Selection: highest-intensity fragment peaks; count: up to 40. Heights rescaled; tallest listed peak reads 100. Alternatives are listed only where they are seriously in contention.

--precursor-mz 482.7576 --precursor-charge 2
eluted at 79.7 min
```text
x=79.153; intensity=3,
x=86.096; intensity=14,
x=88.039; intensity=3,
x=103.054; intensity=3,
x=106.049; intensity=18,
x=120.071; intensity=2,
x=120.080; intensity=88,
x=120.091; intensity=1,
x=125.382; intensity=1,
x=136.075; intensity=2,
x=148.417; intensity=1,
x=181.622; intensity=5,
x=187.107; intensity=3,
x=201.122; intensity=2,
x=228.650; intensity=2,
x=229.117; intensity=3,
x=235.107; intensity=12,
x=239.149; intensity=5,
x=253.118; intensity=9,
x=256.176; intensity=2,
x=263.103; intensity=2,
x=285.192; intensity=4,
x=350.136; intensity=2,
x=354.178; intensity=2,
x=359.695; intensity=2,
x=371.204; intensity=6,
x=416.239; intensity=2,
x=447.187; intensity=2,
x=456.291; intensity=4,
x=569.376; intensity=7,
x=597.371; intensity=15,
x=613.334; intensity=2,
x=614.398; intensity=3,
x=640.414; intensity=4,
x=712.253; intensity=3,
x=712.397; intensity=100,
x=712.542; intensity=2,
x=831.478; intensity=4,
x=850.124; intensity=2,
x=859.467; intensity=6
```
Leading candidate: VRDLLDFS, confident
PTMs: none
Calculated mass: 963.5025 Da
Precursor mass error: -2.0 ppm
Intensity explained: 84%
Cleavages seen: 5 of 7
Protein match: Phosphoribulokinase, chloroplastic (At1g32060, P25697)
Ion assignments: 86.096 (imm(L/I)) | 88.039 (y1-H2O) | 106.049 (y1) | 120.080 (imm(F)) | 201.122 (int DL-CO) | 229.117 (int DL) | 235.107 (y2-H2O) | 239.149 (b2-NH3) | 253.118 (y2) | 256.176 (b2) | 263.103 (int DF) | 350.136 (y3-H2O) | 354.178 (b3-NH3) | 371.204 (b3) | 569.376 (a5) | 597.371 (b5) | 712.397 (b6) | 859.467 (b7)

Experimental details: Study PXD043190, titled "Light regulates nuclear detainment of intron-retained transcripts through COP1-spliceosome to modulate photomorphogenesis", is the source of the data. Sample origin: Arabidopsis thaliana. Sample conditions: genotype: DCS1 overexpression (YFP tag); treatment: immunoprecipitation bait DCS1 (YFP tag). Digestion: trypsin. Fragmentation: HCD; instrument: Orbitrap Fusion.